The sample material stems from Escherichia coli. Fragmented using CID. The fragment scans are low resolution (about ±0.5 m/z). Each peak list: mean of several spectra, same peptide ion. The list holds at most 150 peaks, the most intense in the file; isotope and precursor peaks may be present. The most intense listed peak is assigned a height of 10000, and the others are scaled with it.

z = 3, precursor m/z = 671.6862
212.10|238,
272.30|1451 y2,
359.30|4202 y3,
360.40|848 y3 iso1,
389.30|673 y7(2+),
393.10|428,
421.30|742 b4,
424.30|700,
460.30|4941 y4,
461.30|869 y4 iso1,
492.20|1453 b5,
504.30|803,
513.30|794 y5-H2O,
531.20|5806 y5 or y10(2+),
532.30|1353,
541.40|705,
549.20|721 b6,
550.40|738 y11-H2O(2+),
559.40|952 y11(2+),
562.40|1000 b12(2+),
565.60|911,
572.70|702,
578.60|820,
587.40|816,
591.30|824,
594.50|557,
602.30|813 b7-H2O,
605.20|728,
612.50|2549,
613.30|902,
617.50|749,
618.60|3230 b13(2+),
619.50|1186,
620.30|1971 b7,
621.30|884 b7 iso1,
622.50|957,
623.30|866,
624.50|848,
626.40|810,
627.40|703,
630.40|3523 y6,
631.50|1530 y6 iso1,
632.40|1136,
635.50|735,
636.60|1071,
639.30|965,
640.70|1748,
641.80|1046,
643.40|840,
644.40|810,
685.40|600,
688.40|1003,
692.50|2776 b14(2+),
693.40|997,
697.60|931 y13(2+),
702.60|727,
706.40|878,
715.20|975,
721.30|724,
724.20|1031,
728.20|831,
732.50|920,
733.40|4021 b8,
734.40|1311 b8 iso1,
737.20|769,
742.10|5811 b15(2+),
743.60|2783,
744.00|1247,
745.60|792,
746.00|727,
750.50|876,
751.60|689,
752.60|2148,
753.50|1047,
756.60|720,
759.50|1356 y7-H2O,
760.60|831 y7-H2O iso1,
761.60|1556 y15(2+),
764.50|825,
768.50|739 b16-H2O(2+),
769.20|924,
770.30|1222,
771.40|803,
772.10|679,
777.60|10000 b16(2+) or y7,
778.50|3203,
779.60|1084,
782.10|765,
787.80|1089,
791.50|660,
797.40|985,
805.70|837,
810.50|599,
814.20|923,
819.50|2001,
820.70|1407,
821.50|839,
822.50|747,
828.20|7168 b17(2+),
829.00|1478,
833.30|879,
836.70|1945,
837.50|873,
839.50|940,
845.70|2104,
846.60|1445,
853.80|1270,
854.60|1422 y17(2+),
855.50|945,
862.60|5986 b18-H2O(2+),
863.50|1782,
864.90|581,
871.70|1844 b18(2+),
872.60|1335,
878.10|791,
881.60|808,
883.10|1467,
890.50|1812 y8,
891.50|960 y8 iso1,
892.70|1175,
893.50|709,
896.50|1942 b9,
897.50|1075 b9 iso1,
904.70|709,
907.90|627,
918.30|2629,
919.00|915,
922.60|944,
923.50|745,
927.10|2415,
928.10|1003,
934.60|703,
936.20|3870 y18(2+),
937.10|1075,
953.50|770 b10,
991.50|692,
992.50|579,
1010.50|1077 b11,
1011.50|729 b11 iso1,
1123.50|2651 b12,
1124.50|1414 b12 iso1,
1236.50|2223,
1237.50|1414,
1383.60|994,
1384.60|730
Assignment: AAYDAGAIYGGLIFVATSPR
Confidence in the match: near certain, 99%
Theoretical neutral mass: 2012.0367 Da
Share of listed intensity explained: 48%
Cleavages seen: 17 of 19
Protein match: Tryptophan biosynthesis protein TrpCF (trpC, P00909)
Taxon: Escherichia coli
Order not fixed by the main ion series: P19-R20